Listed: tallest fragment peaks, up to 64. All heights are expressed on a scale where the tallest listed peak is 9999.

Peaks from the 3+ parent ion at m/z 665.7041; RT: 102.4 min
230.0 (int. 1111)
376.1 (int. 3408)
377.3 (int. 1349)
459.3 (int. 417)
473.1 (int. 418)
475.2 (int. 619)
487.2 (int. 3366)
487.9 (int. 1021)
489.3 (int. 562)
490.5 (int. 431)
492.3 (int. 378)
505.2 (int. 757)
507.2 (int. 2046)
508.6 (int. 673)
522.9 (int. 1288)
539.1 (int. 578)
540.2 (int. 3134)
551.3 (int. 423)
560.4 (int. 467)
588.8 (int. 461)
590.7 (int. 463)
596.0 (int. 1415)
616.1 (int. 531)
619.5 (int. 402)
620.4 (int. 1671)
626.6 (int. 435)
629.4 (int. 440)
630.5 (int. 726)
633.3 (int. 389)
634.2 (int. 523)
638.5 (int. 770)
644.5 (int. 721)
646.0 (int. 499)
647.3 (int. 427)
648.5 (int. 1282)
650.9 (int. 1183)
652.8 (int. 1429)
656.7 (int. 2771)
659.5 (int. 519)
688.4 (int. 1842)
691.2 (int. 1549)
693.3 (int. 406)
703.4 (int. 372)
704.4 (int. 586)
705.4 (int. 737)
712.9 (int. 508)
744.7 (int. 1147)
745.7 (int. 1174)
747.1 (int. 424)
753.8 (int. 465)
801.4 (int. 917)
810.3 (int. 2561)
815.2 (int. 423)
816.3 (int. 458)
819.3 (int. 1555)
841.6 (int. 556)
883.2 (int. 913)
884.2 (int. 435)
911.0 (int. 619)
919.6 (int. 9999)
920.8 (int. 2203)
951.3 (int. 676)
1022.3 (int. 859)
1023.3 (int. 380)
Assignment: [TMT6plex]-FQSISTEFLALMK[TMT6plex], carrying a sodium ion in place of a proton (+21.982 Da) at an undetermined site
How sure: 0.90
Organism: Homo sapiens
Fragment ions:
376.1 y1
487.2 b2-H2O
489.3 y2-H2O
505.2 b2
507.2 y2
522.9 b7^2
620.4 y3
646.0 y9^2
652.8 b9^2
688.4 b10^2 or b4-NH3
691.2 y4
705.4 b4
744.7 b11^2
745.7 y11^2
810.3 b12^2 or y12^2

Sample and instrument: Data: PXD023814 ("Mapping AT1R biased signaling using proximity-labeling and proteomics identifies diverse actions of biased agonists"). Sample species: Homo sapiens. Sample conditions: material: cells (streptavidin-enriched proximity-labeled proteins); genotype: doxycycline-inducible AT1R-APEX overexpression; extract: biotin-streptavidin enrichment; method: TMT multiplexed labeling, Orbitrap. The peptides result from digestion with trypsin. Fragmented using CID. Fragment tolerance: 0.5 m/z.